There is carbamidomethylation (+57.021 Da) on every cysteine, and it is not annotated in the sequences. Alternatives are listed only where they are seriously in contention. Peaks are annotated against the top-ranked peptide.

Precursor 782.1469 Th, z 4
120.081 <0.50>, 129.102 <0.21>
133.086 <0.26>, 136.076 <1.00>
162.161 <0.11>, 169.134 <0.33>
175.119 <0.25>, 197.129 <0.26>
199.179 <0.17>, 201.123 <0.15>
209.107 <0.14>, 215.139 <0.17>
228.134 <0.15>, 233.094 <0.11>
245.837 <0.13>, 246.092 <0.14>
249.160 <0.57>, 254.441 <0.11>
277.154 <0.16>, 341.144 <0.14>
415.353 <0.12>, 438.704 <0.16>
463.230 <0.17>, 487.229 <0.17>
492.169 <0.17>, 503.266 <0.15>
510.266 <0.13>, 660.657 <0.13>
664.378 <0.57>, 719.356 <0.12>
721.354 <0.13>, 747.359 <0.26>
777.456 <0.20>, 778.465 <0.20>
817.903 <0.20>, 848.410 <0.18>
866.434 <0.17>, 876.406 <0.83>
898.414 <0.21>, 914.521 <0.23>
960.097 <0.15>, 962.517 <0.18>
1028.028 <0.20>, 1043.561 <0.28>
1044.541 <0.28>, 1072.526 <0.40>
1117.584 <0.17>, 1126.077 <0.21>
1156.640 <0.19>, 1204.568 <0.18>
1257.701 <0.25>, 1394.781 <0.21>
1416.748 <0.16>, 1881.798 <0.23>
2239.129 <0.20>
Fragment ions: 120.081 [immonium F], 175.119 [y(1)], 233.094 [b(2)], 438.704 [b(7)^2], 487.229 [b(8)^2], 664.378 [y(6)], 747.359 [b(6)], 777.456 [y(7)], 848.410 [a(7)], 876.406 [b(7)], 914.521 [y(8)], 1043.561 [y(9)], 1072.526 [b(9)], 1156.640 [y(10)], 1257.701 [y(11)]
Ranking: {"MTRPNFEPVMNTAELHTIEHLGATFLR": "high"}
PTMs: none
Molecular formula: C138H217N39O40S2
Precursor mass error: -0.0 ppm
Intensity explained: 36%
Bonds covered: 12 of 26
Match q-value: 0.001
Measured neutral mass: 3124.558 Da
Residues whose order the peaks leave open: M1-T2, R3-F6, M10-H16, G22-L26

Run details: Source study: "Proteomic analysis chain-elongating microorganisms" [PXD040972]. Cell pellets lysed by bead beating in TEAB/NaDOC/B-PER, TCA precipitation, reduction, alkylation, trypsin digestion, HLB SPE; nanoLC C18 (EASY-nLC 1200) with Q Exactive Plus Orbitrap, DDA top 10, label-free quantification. Sample details: organism: Clostridium kluyveri-dominated enrichment culture; material: cell pellet; medium: mineral medium. Protein digestion was performed with trypsin. Ion dissociation was performed by HCD.